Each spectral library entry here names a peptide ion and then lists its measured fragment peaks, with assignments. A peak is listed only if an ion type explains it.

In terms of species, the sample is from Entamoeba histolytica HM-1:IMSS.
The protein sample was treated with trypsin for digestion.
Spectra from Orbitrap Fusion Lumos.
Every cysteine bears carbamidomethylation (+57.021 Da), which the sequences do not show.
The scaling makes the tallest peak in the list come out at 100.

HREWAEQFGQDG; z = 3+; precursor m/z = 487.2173
173.056 16 y2-H2O
191.066 41 y2
340.666 15 b5++
405.188 38 b6++
469.218 100 b7++
542.751 10 b8++
571.263 9 b9++
680.327 17 b5
809.366 47 b6
937.426 37 b7
Confidence: 0.99

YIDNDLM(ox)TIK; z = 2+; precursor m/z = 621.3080
129.102 5 y1-H2O
130.086 3 y1-NH3
136.076 100 Imm-Y
147.113 7 y1
201.123 1 int(ID-CO)
229.118 2 int(ID)
230.077 1 int(DN)
249.160 79 a2
260.197 2 y2
261.125 1 int(LM(ox))
277.155 8 b2
344.166 1 int(LM(ox)T-H2O)
345.104 5 int(DND)
361.245 6 y3
362.175 1 int(LM(ox)T)
392.181 3 b3
444.282 3 y4-CH4SO
458.189 4 int(IDND)
508.280 6 y4
557.366 4 y5-CH4SO
672.393 3 y6-CH4SO
736.390 4 y6
786.435 6 y7-CH4SO
850.434 8 y7
901.461 32 y8-CH4SO
947.446 3 y8-H2O
948.438 4 y8-NH3
965.459 38 y8
1014.545 5 y9-CH4SO
1078.542 6 y9
Confidence: 0.99

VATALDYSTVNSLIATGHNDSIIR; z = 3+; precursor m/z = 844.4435
175.119 19 y1
185.128 7 int(AL)
201.123 6 int(TV)
226.119 21 int(ATA-H2O)
229.118 6 int(LD)
244.129 5 int(ATA)
251.103 10 int(YS)
254.150 33 b3-H2O
272.160 32 b3
279.097 8 int(DY)
286.176 10 int(TAL)
288.203 6 y2
300.155 10 int(ALD)
315.166 8 int(TVN)
315.202 5 a4
325.187 34 b4-H2O
343.198 14 b4
357.213 12 int(ATAL)
401.204 11 int(TALD)
402.200 6 int(STVN)
428.284 6 a5
438.271 6 b5-H2O
456.283 5 b5
488.319 20 y4
542.281 5 y10++
598.822 5 y11++
698.880 5 y13++
699.383 6 y6-H2O
717.390 14 y6
755.903 15 y14++
805.437 10 y15++
854.448 14 y7
855.959 13 y16++
890.967 6 y17-NH3++
899.477 22 y17++
911.468 42 y8
981.008 16 y18++
1012.516 52 y9
1030.014 7 y19-NH3++
1038.521 24 y19++
1083.552 100 y10
1095.062 10 y20++
1196.637 63 y11
1309.720 20 y12
1396.753 23 y13
1493.772 6 y14-NH3
1510.796 42 y14
1609.864 9 y15
Confidence: 0.99

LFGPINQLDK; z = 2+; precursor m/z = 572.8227
120.081 100 Imm-F
127.086 9 int(GP-CO)
129.102 22 y1-H2O
130.086 12 y1-NH3
147.113 20 y1
155.081 11 int(GP)
183.149 12 int(PI-CO)
205.097 4 int(FG)
211.144 4 int(PI)
228.134 3 int(IN)
233.165 80 a2
242.150 3 int(QL)
243.109 7 int(NQ)
261.159 17 b2
262.140 8 y2
268.166 3 int(GPI)
318.181 5 b3
356.193 4 int(INQ)
375.224 6 y3
414.235 27 y7++
442.745 8 y8++
503.285 7 y4
600.300 4 y5-NH3
617.325 33 y5
681.355 4 int(PINQLD)
730.409 16 y6
827.462 22 y7
866.471 4 b8-NH3
867.455 7 y8-NH3
884.482 89 y8
1031.551 20 y9
Confidence: 0.99

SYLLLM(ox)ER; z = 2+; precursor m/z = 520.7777
136.076 96 Imm-Y
175.119 21 y1
199.180 11 int(LL-CO)
223.108 100 a2
227.175 4 int(LL)
251.103 46 b2
364.187 11 b3
387.200 4 y3-CH4SO
451.198 8 y3
500.283 21 y4-CH4SO
564.281 31 y4
613.367 35 y5-CH4SO
677.364 33 y5
726.451 39 y6-CH4SO
790.448 25 y6
Confidence: 0.99